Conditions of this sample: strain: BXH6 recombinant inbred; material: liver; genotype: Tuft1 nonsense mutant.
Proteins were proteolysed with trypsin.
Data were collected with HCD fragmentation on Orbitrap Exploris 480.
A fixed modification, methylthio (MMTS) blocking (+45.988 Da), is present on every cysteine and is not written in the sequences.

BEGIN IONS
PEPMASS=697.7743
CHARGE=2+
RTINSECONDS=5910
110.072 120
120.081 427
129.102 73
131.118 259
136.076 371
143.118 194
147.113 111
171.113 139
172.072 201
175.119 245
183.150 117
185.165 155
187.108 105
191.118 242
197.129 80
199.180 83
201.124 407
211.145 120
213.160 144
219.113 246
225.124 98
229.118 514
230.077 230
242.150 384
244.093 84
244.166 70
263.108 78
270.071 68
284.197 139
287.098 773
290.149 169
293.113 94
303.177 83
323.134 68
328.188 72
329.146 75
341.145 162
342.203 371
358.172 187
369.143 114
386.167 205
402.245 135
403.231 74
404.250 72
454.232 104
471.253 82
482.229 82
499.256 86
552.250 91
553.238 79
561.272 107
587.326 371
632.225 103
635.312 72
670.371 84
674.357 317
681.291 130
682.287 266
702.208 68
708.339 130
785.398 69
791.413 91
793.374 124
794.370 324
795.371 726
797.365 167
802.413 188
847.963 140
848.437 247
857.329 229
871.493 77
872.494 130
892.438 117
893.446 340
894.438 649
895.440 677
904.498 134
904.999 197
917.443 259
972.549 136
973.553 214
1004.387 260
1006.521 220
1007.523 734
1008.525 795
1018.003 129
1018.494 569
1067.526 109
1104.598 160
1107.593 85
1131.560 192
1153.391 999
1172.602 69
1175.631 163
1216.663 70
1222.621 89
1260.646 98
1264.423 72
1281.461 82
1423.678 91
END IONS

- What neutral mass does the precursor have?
  1393.534 Da [(m/z − 1.00728) × 2].

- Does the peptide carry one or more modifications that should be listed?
  Modifications to report: none.

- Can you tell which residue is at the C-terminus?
  Arginine, written R.

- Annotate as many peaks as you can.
  175.119: y1
303.177: y2
857.329: y6
1004.387: y7
1153.391: y8
1281.461: y9
242.150: b2
1264.423: y9-NH3
632.225: y9-H2O²⁺
225.124: b2-NH3
120.081: imm. F

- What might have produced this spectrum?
  IQCFCFEEQR, 0.99
Probable co-eluting peptide: DLLVTGAYEITDQSGGAGGLR, 3+, precursor 698.36. Ions: b2 229.118, b3 342.203, y4 402.245, y7 587.326, y8 674.357, y9 802.413, y10 917.443, y11 1018.494, y14 1423.678